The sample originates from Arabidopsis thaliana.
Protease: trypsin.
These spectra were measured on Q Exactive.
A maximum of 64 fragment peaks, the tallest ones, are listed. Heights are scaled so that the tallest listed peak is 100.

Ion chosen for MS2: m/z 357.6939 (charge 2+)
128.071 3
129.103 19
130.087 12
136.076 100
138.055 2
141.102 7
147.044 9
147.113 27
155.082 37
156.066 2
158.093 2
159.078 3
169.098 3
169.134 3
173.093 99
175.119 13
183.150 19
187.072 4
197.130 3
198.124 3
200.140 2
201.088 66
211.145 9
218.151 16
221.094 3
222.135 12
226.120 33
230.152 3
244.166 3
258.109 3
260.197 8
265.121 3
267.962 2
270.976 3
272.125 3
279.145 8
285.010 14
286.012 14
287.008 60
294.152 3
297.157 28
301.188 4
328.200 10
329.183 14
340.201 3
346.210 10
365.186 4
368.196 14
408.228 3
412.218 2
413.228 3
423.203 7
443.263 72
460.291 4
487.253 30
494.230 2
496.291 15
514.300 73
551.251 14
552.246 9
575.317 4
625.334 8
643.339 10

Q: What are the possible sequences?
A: AEAPQAK
Certainty: very high

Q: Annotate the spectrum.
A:
129.103	y1-H2O
130.087	y1-NH3
141.102	int. AP-CO
147.113	y1
169.098	int. AP
173.093	a2
198.124	int. PQ-CO
200.140	y2-H2O
201.088	b2
218.151	y2
222.135	y4(2+)
226.120	int. PQ
272.125	b3
297.157	int. APQ
328.200	y3-H2O
329.183	y3-NH3
346.210	y3
368.196	int. APQA
443.263	y4
514.300	y5
551.251	b6-NH3
625.334	y6-H2O
643.339	y6